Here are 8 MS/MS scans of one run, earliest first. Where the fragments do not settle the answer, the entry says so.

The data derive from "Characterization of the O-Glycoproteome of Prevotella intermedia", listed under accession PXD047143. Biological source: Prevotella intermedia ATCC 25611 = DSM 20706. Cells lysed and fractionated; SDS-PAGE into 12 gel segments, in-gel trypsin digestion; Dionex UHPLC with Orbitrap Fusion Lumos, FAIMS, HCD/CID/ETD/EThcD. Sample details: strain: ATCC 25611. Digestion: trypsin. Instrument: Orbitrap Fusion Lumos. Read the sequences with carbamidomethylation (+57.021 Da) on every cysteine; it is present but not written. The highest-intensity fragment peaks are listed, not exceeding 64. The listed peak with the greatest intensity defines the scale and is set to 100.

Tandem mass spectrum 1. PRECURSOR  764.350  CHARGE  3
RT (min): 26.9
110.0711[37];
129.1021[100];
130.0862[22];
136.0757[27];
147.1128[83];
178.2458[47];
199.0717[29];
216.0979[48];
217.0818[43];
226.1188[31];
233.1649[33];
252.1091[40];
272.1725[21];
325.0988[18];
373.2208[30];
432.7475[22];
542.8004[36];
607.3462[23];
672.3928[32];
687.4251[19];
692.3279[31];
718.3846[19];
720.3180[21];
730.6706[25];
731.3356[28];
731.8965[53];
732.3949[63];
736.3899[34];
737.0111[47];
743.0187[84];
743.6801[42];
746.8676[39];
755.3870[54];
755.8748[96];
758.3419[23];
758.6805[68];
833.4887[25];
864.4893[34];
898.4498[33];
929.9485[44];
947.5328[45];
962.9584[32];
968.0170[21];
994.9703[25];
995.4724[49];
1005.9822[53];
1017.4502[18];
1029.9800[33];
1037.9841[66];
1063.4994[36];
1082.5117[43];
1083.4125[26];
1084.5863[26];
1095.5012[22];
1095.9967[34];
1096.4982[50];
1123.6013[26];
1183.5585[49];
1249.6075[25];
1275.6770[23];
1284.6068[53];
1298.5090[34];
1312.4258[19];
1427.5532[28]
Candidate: TN[Deamidated]SESDREYTNEKELM[Oxidation]SLK (prob. 0.98)
Modifications: deamidation on N2 and oxidation on M16; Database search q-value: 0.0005; Observed mass: 2290.028 Da; Order not fixed by the main ion series: S3-E4, S5-Y9, T10-N11, L15-L18
Ion assignments: y1 at 147.11, y5 at 607.35, y6 at 736.39, y7 at 864.49, y7²⁺ at 432.75, y15²⁺ at 929.95, y17²⁺ at 1037.98, y17³⁺ at 692.33, y18²⁺ at 1095.50, y18³⁺ at 730.67, b2 at 217.08, b9 at 1083.41, b11 at 1298.51, b12 at 1427.55, y1-H2O at 129.10, y1-NH3 at 130.09, y6-CH4SO at 672.39, y6-H2O at 718.38, y17-CH4SO²⁺ at 1005.98, y18-CH4SO²⁺ at 1063.50, b2-H2O at 199.07, parent-CH4SO³⁺ at 743.02, parent-H2O³⁺ at 758.34, parent-NH3³⁺ at 758.68, Y immonium at 136.08, y18²⁺ 13C at 1096.00, y18²⁺ 13C2 at 1096.50

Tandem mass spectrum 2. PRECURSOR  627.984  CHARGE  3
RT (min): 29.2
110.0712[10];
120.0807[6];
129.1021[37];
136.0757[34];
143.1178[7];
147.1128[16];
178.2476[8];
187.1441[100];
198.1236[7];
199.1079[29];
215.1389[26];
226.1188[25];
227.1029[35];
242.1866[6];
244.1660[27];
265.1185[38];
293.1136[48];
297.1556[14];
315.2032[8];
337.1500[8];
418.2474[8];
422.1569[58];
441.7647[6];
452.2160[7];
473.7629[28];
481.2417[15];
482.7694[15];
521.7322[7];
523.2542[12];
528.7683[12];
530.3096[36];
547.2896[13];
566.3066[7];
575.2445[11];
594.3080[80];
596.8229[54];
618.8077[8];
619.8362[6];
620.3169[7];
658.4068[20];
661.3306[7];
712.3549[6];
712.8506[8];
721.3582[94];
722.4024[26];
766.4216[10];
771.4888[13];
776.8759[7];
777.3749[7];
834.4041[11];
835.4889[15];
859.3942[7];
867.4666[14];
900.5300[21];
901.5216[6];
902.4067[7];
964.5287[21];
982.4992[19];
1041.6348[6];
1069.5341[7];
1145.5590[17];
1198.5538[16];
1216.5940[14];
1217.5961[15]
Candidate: TLPEPQAYDTSINHAPK (prob. 0.99)
Modifications: none; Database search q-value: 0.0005; Organism: Prevotella intermedia; Observed mass: 1880.930 Da; Order not fixed by the main ion series: T1-L2, P3-E4, P5-Q6, S11-I12, N13-H14
Ion assignments: y1 at 147.11, y2 at 244.17, y3 at 315.20, y5 at 566.31, y7 at 766.42, y8 at 867.47, y9 at 982.50, y10 at 1145.56, y11 at 1216.59, y13²⁺ at 721.36, y15²⁺ at 834.40, b2 at 215.14, y1-H2O at 129.10, y13-H2O²⁺ at 712.35, y13-NH3²⁺ at 712.85, y14-H2O²⁺ at 776.88, a2 at 187.14, int(PQA) at 297.16, int(PEPQ) at 452.22, int(PEPQA) at 523.25, int(PQAYD) at 575.24, H immonium at 110.07, Y immonium at 136.08, y14-H2O²⁺ 13C at 777.37, y11 13C at 1217.60

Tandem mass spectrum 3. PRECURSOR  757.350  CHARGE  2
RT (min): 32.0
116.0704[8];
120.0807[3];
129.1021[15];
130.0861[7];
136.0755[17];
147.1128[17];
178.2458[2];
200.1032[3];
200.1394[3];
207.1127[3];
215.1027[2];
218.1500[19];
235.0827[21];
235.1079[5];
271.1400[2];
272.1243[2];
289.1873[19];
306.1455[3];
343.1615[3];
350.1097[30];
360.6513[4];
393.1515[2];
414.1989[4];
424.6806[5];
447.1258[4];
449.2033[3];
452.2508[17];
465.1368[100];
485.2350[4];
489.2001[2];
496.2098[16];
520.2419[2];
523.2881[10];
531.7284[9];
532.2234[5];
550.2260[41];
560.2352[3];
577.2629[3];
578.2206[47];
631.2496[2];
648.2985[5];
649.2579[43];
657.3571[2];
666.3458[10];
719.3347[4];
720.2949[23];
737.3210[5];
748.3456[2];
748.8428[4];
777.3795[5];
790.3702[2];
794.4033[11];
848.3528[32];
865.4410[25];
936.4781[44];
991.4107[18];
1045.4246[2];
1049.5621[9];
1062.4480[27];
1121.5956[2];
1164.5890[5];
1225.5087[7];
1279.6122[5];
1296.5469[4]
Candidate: HN[Ammonia-loss]DEIAAQEAYAAK (prob. 0.75)
Observed mass: 1512.685 Da
Ion assignments: y1 at 147.11, y2 at 218.15, y3 at 289.19, y4 at 452.25, y5 at 523.29, y11 at 1164.59, y12 at 1279.61, b2 at 235.08, b3 at 350.11, b9 at 991.41, b9²⁺ at 496.21, b10 at 1062.45, b10²⁺ at 531.73, b11 at 1225.51, b12 at 1296.55, y1-H2O at 129.10, y1-NH3 at 130.09, y2-H2O at 200.14, b10-NH3 at 1045.42, parent-H2O²⁺ at 748.35, parent-NH3²⁺ at 748.84, int(AAQ) at 271.14, int(AYA) at 306.15, Y immonium at 136.08

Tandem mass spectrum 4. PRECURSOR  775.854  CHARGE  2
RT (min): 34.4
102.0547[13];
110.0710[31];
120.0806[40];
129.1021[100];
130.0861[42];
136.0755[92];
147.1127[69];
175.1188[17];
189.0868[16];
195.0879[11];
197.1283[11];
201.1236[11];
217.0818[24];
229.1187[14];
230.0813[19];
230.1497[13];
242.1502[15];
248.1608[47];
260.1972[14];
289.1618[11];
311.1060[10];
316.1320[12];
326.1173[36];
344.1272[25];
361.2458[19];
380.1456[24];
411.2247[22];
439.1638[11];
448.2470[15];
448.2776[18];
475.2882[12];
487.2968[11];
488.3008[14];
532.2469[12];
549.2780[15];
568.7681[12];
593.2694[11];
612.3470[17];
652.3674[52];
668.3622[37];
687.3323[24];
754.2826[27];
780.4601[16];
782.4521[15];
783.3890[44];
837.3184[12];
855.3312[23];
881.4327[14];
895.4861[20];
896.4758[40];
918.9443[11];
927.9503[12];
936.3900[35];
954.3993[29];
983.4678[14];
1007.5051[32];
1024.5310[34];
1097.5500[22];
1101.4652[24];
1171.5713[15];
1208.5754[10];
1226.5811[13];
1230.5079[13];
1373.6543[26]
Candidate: TDYM[Oxidation]QLN[Deamidated]GYSTIK (prob. 0.99)
Modifications: oxidation on M4 and deamidation on N7; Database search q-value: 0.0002; Observed mass: 1549.693 Da; Order not fixed by the main ion series: T1-D2, G8-Y9
Ion assignments: y1 at 147.11, y2 at 260.20, y3 at 361.25, y4 at 448.28, y6 at 668.36, y7 at 783.39, y8 at 896.48, y9 at 1024.53, y10 at 1171.57, b2 at 217.08, b3 at 380.15, y1-H2O at 129.10, y1-NH3 at 130.09, y9-NH3 at 1007.51, a2 at 189.09, int(YM[Oxidation]Q) at 439.16, Y immonium at 136.08

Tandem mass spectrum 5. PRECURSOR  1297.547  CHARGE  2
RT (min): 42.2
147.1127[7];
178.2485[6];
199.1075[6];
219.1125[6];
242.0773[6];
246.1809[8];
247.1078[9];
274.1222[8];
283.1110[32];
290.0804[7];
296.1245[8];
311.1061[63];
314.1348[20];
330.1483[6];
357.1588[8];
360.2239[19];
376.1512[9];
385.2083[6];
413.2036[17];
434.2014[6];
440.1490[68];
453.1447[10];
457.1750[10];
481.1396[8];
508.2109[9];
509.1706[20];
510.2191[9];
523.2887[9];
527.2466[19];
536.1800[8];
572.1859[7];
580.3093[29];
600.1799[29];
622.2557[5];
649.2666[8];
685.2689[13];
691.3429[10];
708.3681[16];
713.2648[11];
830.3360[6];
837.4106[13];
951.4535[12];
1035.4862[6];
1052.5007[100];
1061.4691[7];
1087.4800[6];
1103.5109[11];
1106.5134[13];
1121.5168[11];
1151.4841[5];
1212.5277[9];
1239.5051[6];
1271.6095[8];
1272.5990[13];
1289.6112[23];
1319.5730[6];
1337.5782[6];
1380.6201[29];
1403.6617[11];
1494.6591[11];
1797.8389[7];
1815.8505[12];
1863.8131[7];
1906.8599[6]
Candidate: M[Oxidation]YECLPTDVNPACTN[Deamidated]EQGYSVK picked at isotope +1 (prob. 0.40); M[Oxidation]YECLPTDVNPACTNEQ[Deamidated]GYSVK picked at isotope +1 (prob. 0.15)
Observed mass: 2593.079 Da (M+1 peak)
Ion assignments for the first candidate: y1 at 147.11, y2 at 246.18, b2 at 311.11, b3 at 440.15, b4 at 600.18, b5 at 713.26, b10 at 1239.51, y12-NH3 at 1337.58, y17-NH3 at 1863.81, b2-CH4SO at 247.11, b3-CH4SO at 376.15, b4-CH4SO at 536.18, b5-CH4SO at 649.27, b9-CH4SO at 1061.47, a2 at 283.11, a4 at 572.19, a5 at 685.27, int(PTD-H2O) at 296.12, int(PTD) at 314.13, int(PTDV) at 413.20, int(YEC) at 453.14, int(PTDVN) at 527.25

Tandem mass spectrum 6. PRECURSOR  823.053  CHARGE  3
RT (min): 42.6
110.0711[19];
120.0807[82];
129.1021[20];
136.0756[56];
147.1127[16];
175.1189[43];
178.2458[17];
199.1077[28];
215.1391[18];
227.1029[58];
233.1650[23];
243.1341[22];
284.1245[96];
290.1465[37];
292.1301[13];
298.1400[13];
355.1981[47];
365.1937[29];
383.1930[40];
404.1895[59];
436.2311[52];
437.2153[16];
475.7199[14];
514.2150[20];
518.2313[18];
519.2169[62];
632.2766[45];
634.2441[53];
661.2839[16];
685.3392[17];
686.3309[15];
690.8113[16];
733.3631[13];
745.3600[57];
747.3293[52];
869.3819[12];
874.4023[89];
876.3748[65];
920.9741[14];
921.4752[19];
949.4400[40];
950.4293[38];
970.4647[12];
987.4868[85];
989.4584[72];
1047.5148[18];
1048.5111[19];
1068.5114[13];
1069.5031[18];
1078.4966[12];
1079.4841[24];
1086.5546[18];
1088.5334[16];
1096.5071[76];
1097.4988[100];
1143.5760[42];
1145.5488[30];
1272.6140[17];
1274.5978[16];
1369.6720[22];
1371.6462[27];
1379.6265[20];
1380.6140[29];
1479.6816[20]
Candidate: LNHAPEATDFPEGTIELNNNDR (prob. 0.75)
Observed mass: 2466.137 Da
Ion assignments: y1 at 175.12, y2 at 290.15, y3 at 404.19, y4 at 518.23, y5 at 632.28, y6 at 745.36, y7 at 874.40, y8 at 987.49, y9 at 1088.53, y10 at 1145.55, y11 at 1274.60, y12 at 1371.65, y12²⁺ at 686.33, b3 at 365.19, b4 at 436.23, b7 at 733.36, b9 at 949.44, b10 at 1096.51, b13 at 1379.63, y8-NH3 at 970.46, b10-H2O at 1078.50, b10-NH3 at 1079.48, a10 at 1068.51, int(PE-CO) at 199.11, int(TI) at 215.14, int(PE) at 227.10, int(IE) at 243.13, int(PEG) at 284.12, int(APE) at 298.14, int(PEATD) at 514.22, int(PEATDF) at 661.28, H immonium at 110.07, F immonium at 120.08

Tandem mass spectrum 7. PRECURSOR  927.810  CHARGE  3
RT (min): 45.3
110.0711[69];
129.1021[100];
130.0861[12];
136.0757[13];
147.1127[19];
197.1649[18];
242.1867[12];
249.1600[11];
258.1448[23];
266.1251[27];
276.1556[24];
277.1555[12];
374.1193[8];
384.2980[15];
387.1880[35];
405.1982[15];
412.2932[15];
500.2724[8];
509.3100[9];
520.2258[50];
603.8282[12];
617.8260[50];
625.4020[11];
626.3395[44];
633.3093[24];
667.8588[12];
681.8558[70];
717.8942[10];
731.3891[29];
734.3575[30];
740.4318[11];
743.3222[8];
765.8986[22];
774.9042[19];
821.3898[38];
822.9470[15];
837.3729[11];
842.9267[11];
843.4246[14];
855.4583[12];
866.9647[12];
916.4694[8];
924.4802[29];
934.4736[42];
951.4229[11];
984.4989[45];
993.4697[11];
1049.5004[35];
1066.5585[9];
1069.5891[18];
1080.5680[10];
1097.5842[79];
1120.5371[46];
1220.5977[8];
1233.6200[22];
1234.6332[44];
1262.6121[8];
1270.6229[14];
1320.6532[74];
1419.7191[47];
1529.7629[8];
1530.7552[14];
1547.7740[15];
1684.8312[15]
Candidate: RLGINADDEIHQVSLADLSTIDEEK (prob. 0.50); RLGVNADDE[Methyl]IHQVSLADLSTIDEEK (prob. 0.25); RLGVNAD[Methyl]DEIHQVSLADLSTIDEEK (prob. 0.05); RLGVNADD[Methyl]EIHQVSLADLSTIDEEK (prob. 0.05)
Observed mass: 2780.408 Da
Ion assignments for the first candidate: y1 at 147.11, y2 at 276.16, y3 at 405.20, y4 at 520.23, y5 at 633.31, y6 at 734.36, y7 at 821.39, y8 at 934.47, y9 at 1049.50, y10 at 1120.54, y11 at 1233.62, y12 at 1320.65, y13 at 1419.72, y14 at 1547.77, y15 at 1684.83, y15²⁺ at 842.93, y1-H2O at 129.10, y1-NH3 at 130.09, y2-H2O at 258.14, y3-H2O at 387.19, y8-H2O at 916.47, y14-H2O at 1529.76, b14-H2O at 1530.76, int(HQ) at 266.13, int(DEE) at 374.12, H immonium at 110.07, y15²⁺ 13C at 843.42

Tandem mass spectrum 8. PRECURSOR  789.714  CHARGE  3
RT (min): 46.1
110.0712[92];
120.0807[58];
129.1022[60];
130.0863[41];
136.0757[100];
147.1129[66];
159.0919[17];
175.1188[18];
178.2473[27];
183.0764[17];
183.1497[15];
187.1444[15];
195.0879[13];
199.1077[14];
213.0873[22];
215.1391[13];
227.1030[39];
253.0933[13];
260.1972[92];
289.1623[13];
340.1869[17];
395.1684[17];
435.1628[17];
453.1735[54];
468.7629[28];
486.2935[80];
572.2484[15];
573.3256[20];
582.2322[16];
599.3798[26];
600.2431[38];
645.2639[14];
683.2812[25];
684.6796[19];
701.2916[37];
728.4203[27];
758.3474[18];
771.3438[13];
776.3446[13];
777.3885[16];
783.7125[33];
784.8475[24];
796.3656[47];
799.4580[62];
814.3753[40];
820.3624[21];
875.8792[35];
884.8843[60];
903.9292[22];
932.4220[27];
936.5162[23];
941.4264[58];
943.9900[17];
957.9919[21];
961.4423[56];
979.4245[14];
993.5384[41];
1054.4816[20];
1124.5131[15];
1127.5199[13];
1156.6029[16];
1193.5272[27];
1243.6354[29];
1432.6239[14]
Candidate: [Acetyl]-SADHFTLFYSYGHAELPEIK (prob. 0.85)
Modifications: acetylation on the N-terminus; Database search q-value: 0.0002; Organism: Prevotella intermedia; Observed mass: 2366.120 Da; Order not fixed by the main ion series: S1-D3, P17-E18
Ion assignments: y1 at 147.11, y2 at 260.20, y4 at 486.29, y5 at 599.38, y6 at 728.42, y7 at 799.46, y8 at 936.52, y8²⁺ at 468.76, y9 at 993.54, y10 at 1156.60, y11 at 1243.64, y13²⁺ at 777.39, y16²⁺ at 957.99, y17³⁺ at 684.68, b4 at 453.17, b5 at 600.24, b6 at 701.29, b7 at 814.38, b8 at 961.44, b9 at 1124.51, b13²⁺ at 784.85, b14²⁺ at 820.36, b15²⁺ at 884.88, b16²⁺ at 941.43, b18²⁺ at 1054.48, y1-H2O at 129.10, y1-NH3 at 130.09, b2-H2O at 183.08, b4-H2O at 435.16, b5-H2O at 582.23, b6-H2O at 683.28, b7-H2O at 796.37, b10-H2O at 1193.53, b15-H2O²⁺ at 875.88, b16-H2O²⁺ at 932.42, a5 at 572.25, parent-H2O³⁺ at 783.71, int(TL-CO) at 187.14, int(GH) at 195.09, int(PE-CO) at 199.11, int(TL) at 215.14, int(PE) at 227.10, int(DH) at 253.09, int(ELP) at 340.19, int(GHAE) at 395.17, H immonium at 110.07, F immonium at 120.08, Y immonium at 136.08